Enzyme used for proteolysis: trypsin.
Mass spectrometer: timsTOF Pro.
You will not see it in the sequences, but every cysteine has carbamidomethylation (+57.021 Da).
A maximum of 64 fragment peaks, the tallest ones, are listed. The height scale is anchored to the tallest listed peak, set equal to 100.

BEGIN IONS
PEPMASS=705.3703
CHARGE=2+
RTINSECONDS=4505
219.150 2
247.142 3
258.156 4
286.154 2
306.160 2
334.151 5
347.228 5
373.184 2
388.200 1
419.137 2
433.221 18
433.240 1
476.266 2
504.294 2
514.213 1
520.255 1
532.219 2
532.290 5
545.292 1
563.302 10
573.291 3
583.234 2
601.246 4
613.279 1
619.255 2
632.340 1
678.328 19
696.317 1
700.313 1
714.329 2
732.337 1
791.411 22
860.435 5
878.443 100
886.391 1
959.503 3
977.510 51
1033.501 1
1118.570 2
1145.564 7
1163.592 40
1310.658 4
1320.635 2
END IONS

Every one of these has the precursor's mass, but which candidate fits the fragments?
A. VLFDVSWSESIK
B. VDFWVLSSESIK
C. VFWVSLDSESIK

It is C, VFWVSLDSESIK. b and y ion matches: 4 for A, 4 for B and 12 for C.

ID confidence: very high
Fragment annotation: 878.44 is y8; 977.51 is y9; 1163.59 is y10; 791.41 is y7; 678.33 is y6; 433.22 is b3; 563.30 is y5; 532.29 is b4; 860.44 is y8-H2O; 334.15 is int. FW; 347.23 is y3; 1310.66 is y11; 959.50 is y9-H2O; 573.29 is y10-H2O 2+; 247.14 is b2; 504.29 is a4; 306.16 is int. FW-CO; 286.15 is int. WV; 476.27 is y4; 373.18 is int. WVS; 219.15 is a2; 419.14 is int. DSES; 520.26 is int. FWVS; 545.29 is y5-H2O